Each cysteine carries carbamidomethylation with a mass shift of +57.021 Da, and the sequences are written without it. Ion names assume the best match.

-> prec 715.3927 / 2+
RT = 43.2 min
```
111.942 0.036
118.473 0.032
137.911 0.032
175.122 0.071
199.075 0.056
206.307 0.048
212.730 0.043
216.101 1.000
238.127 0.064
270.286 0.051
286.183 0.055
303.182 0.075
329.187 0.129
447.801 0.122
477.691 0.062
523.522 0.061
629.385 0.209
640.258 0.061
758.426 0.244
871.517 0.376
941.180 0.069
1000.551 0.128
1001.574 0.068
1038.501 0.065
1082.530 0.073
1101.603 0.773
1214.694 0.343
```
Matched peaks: 175.12 -> y1+, 199.08 -> b2-NH3+, 216.10 -> b2+, 303.18 -> y2+, 329.19 -> b3+, 629.39 -> y5+, 758.43 -> y6+, 871.52 -> y7+, 1000.55 -> y8+, 1101.60 -> y9+, 1214.69 -> y10+
Plausible peptides:
1. SQITELENLVQR (confidence 99%)
Elemental formula: C60H104N18O22
Mass error: +9.5 ppm
Intensity explained: 78%
Bond coverage: 8 of 11
Protein match: Coiled-coil domain-containing protein 68 (CCDC68, Q9H2F9)
Position in protein: 186-197
Protein's organism: Homo sapiens

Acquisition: The analysed material came from Homo sapiens. Method used for fragmentation: HCD.